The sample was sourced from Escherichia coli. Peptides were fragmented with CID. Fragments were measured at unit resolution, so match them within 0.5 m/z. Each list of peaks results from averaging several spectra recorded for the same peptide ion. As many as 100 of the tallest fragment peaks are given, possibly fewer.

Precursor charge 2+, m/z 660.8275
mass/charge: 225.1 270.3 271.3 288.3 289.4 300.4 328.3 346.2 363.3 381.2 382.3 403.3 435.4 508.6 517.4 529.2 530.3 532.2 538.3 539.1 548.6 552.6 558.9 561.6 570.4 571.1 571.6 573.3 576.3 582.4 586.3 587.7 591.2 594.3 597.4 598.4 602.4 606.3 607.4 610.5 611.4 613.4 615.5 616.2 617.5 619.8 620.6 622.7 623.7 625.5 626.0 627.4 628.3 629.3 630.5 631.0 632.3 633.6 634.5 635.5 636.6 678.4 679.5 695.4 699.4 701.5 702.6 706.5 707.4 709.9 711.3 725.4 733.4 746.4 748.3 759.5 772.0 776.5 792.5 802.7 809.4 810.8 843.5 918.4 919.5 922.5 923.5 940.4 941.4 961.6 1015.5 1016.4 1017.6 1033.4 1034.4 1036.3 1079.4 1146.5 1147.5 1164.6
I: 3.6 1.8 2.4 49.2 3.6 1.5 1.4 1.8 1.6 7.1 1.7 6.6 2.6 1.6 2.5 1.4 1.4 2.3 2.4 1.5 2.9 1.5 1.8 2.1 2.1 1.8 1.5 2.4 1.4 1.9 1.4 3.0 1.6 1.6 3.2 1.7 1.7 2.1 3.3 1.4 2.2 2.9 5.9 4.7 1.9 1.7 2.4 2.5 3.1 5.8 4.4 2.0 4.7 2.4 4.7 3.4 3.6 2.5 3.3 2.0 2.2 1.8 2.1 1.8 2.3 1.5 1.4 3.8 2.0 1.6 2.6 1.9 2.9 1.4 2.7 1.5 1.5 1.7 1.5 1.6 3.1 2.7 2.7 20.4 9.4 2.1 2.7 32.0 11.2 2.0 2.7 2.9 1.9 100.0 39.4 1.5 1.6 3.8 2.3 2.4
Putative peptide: SHRPPMPDDLR - high, 99%
Elemental formula: C55H89N19O17S
Bonds covered: 7 of 10
Source protein: DNA polymerase I (polA, P00582)
Taxon: Escherichia coli
Peaks accounted for: y2 (288.3), y3 (403.3), y7 (843.5), y8 (940.4), b2 (225.1), b3 (381.2), b6 (706.5), b8 (918.4), b9 (1033.4), b10 (1146.5), y5-H2O (597.4), y8-H2O (922.5), y8-NH3 (923.5), b9-H2O (1015.5), b9-NH3 (1016.4), b3 iso1 (382.3), b6 iso1 (707.4), b8 iso1 (919.5), y8 iso1 (941.4), b9-NH3 iso1 (1017.6), b9 iso1 (1034.4), b10 iso1 (1147.5)